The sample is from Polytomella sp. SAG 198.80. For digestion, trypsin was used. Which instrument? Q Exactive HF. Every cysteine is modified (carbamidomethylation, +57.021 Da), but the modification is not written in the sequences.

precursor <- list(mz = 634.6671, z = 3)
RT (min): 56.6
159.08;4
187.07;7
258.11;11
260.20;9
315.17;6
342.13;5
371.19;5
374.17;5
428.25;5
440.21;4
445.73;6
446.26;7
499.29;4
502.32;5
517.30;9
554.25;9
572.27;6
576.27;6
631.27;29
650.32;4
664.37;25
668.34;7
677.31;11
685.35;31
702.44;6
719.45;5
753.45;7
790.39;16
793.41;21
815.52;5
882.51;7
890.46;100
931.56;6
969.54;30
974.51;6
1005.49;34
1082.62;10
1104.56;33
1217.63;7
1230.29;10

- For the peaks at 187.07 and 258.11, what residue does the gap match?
  It works out to 71.04, which fits alanine (A) (residue mass 71.04).

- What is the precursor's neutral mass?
  In daltons, 1900.979, from (m/z − 1.00728) × 3.

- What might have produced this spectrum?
  DAALSNLLVDPEFAADLK
Confidence in the match: 99%

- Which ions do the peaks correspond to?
  260.20 y2
446.26 y4
517.30 y5
664.37 y6
793.41 y7
890.46 y8
445.73 y8^2+
1005.49 y9
1104.56 y10
187.07 b2
258.11 b3
371.19 b4
572.27 b6
685.35 b7
428.25 y4-H2O
499.29 y5-H2O
440.21 b5-H2O
554.25 b6-H2O
159.08 a2
315.17 internal LSN
342.13 internal DPE
374.17 internal PEF
631.27 internal PEFAAD

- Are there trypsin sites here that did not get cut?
  No site was missed.

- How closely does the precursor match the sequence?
  Computed m/z 634.6667, giving +0.7 ppm error.

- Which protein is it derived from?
  phosphogluconate dehydrogenase (NADP(+)-dependent, decarboxylating) (PPAR00522_LOCUS3815, A0A6U0UI60, Polytomella parva), residues 87 to 104; it is shared, with other genes numbering 1.